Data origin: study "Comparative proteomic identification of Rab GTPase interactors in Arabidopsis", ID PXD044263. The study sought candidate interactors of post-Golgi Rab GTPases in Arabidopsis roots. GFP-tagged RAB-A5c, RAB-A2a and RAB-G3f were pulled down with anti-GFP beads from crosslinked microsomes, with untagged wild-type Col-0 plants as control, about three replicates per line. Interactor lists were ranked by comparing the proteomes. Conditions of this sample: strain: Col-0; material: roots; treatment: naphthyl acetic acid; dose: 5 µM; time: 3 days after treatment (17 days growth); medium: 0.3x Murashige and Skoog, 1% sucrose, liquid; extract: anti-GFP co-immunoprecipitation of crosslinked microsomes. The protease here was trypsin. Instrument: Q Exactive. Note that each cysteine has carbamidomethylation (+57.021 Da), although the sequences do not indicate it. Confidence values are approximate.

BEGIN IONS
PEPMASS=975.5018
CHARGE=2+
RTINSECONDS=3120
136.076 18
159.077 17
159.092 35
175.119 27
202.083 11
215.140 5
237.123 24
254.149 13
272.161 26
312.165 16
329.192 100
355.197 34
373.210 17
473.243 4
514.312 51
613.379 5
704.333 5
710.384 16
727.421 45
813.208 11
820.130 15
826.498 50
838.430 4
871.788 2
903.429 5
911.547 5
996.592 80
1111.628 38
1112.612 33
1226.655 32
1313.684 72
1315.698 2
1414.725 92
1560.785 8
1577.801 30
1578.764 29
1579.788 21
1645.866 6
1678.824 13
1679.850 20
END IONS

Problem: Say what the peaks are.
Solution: immonium Y (136.076); b2 (159.077); y1 (175.119); internal LT (215.140); b3-H2O (254.149); b3 (272.161); y3-NH3 (312.165); y3 (329.192); b4-H2O (355.197); b4 (373.210); y5 (514.312); y6 (613.379); y7-NH3 (710.384); y7 (727.421); y8 (826.498); y10 (996.592); y11 (1111.628); y12 (1226.655); y13 (1313.684); y14 (1414.725); y15-NH3 (1560.785); y15 (1577.801); y16 (1678.824)

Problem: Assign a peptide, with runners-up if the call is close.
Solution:
1. TGLTYTSDDGLVNVGKPGR | near certain

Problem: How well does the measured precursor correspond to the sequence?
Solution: The calculated value is m/z 975.5000, and the resulting error is +1.9 ppm.

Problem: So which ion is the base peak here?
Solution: The m/z 329.192 peak is y3, meaning the last 3 residues (PGR), charge 1+.